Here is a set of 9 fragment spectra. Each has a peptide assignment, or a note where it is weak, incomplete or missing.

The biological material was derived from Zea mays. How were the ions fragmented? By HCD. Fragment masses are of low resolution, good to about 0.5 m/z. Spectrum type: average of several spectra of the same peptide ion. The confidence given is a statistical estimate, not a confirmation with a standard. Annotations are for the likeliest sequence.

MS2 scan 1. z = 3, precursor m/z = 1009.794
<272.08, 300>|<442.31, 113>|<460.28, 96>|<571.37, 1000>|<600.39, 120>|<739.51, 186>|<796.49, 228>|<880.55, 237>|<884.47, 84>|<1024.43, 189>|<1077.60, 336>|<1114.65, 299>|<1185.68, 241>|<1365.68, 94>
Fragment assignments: 571.37 y6, 739.51 y8, 796.49 y9, 442.31 y10²⁺, 1114.65 y13, 1185.68 y14, 1024.43 b22-H3PO4²⁺
Rank 1: ANIPHSFAGAS[+79.9663]PPSPSPM[+15.9949]AGSSSGPAPGQAAK
Match confidence: long shot, 20%
Lower-ranked matches: ANIPHSFAGASPPSPS[+79.9663]PM[+15.9949]AGSSSGPAPGQAAK, long shot, 15%; ANIPHSFAGASPPS[+79.9663]PSPM[+15.9949]AGSSSGPAPGQAAK, long shot, 15%
Positional isomers that this scan does not fully resolve.

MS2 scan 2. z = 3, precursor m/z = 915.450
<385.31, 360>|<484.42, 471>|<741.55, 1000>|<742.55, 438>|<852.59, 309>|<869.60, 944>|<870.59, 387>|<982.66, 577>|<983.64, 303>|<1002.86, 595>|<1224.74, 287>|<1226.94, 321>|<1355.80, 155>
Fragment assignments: 385.31 y3, 484.42 y4, 741.55 y7, 869.60 y8, 982.66 y9, 1224.74 y11, 1355.80 y12, 1226.94 y21²⁺, 852.59 y8-NH3, 1002.86 y17²⁺ or b16²⁺, 742.55 y7 isotope, 870.59 y8 isotope, 983.64 y9 isotope
Rank 1: EYVEGYPREEHMELLQGAEVPLR
Match confidence: very likely, 90%

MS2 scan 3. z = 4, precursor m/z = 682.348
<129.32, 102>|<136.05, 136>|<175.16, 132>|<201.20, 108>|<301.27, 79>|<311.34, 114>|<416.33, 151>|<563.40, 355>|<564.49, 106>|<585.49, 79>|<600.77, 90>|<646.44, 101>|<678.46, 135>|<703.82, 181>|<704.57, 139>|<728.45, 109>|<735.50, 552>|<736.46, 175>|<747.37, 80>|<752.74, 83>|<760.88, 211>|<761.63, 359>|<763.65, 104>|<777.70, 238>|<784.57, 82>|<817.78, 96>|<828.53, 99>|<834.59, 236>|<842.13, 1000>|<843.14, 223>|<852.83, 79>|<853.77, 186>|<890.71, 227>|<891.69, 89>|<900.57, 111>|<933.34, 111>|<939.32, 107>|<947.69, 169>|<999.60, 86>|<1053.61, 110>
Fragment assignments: 175.16 y1, 416.33 y4, 563.40 y5, 678.46 y6, 735.50 y7, 834.59 y8, 947.69 y9, 728.45 b6, 1053.61 b9, 646.44 b11²⁺, 703.82 b12²⁺, 777.70 b13²⁺, 842.13 b14²⁺, 890.71 b15²⁺, 564.49 y5 isotope, 736.46 y7 isotope
Rank 1: DMRPNNILVTHDFEPLVGDFGLAR
Match confidence: near certain, 99%

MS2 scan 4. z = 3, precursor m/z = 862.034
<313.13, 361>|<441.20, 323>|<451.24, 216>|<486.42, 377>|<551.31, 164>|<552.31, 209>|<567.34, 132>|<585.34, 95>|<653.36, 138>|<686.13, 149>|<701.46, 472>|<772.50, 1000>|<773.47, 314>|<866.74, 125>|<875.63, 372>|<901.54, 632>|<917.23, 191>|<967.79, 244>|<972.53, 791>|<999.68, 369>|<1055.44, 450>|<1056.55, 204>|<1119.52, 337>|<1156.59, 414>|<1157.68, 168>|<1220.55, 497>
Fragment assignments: 486.42 y4, 701.46 y6, 772.50 y7, 901.54 y8, 451.24 y8²⁺, 972.53 y9, 1119.52 y10, 1220.55 y11, 875.63 y16²⁺, 866.74 y16-H2O²⁺, 999.68 y18²⁺ or b18²⁺, 773.47 y7 isotope
Rank 1: ESNQQTM[+15.9949]SDLDVTM[+15.9949]AEANTSHSR
Match confidence: very likely, 90%

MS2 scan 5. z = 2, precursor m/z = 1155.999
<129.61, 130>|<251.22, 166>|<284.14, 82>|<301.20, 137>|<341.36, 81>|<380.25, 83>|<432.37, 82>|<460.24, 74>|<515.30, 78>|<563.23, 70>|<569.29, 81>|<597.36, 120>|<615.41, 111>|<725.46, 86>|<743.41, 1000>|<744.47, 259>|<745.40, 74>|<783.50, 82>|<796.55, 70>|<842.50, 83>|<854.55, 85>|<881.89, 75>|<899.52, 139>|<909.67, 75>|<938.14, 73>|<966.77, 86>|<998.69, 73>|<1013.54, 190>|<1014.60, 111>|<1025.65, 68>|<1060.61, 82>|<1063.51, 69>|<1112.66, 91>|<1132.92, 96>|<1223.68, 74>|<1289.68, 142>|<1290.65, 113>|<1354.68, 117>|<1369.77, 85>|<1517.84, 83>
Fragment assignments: 284.14 y2, 515.30 y4, 743.41 y6, 842.50 y7, 899.52 y8, 1013.54 y9, 1112.66 y10, 1354.68 y12, 1517.84 y13, 432.37 b4, 563.23 b5, 725.46 y6-H2O, 1223.68 y11-NH3, 301.20 b3-H2O, 744.47 y6 isotope, 1014.60 y9 isotope
Rank 1: ASC[+57.0215]LMC[+57.0215]AYNQVNGVPMC[+57.0215]AHK
Match confidence: near certain, 99%

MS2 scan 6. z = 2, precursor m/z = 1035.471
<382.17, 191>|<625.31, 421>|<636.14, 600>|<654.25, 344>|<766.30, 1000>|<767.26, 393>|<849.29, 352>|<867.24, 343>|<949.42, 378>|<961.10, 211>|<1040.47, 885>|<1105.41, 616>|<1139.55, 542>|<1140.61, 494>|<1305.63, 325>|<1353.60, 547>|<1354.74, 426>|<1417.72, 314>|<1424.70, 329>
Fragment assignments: 1417.72 y12, 766.30 b8, 867.24 b9, 636.14 b7-NH3, 849.29 b9-H2O, 949.42 b10-NH3, 625.31 a7, 767.26 b8 isotope
Rank 1: AGDHSNALTVAYQM[+15.9949]EAYGR
Match confidence: toss-up, 60%

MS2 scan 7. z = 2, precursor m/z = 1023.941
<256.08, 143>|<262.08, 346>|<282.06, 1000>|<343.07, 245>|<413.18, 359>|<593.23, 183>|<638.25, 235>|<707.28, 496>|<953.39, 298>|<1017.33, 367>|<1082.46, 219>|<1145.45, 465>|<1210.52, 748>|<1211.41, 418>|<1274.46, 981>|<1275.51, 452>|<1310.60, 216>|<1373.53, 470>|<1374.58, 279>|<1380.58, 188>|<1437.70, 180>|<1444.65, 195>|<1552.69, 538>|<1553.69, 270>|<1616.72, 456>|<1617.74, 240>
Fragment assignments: 262.08 y2, 593.23 y5, 707.28 y6, 1017.33 y8, 1145.45 y9, 1274.46 y10, 638.25 y10²⁺, 1373.53 y11, 1444.65 y12, 1616.72 y14, 413.18 b4-H2O, 1275.51 y10 isotope, 1374.58 y11 isotope, 1617.74 y14 isotope
Rank 1: DTTLN[+0.9840]GAVEQM[+15.9949]YNEMASR
Match confidence: near certain, 98%

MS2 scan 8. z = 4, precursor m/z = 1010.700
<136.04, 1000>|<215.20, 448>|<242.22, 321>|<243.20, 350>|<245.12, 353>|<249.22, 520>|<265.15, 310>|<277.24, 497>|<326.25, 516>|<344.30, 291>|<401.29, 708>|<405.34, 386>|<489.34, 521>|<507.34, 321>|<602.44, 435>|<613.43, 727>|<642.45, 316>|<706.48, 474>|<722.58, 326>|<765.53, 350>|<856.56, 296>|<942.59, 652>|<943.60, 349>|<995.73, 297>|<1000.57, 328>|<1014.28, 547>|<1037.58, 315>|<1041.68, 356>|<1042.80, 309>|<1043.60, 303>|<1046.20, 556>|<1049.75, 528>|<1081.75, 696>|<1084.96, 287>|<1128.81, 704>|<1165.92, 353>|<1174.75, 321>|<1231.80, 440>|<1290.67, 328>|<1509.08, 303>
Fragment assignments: 706.48 y5, 1290.67 y10, 995.73 y16²⁺, 1046.20 y17²⁺, 1081.75 y18²⁺, 1231.80 y21²⁺, 1509.08 y25²⁺, 243.20 b2, 344.30 b3, 507.34 b4, 215.20 a2, 136.04 Y immonium
Rank 1: ELTYLYIQYDEFDNAATTIM[+15.9949]NHSPDAWDHM[+15.9949]QFK
Match confidence: very likely, 85%

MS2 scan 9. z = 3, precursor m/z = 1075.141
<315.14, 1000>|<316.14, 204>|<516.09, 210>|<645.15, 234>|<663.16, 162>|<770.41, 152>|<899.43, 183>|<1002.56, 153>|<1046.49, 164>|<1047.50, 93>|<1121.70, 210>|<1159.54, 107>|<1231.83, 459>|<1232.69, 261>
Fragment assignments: 315.14 y3, 770.41 y8, 899.43 y9, 1046.49 y10, 1159.54 y11, 1121.70 y20²⁺, 1231.83 y22²⁺, 663.16 b5, 516.09 b4-H2O, 645.15 b5-H2O, 1047.50 y10 isotope
Rank 1: ESDW[+15.9949]EVGYNAM[+15.9949]TDKYENLM[+15.9949]EAGVIDPAK
Match confidence: very likely, 90%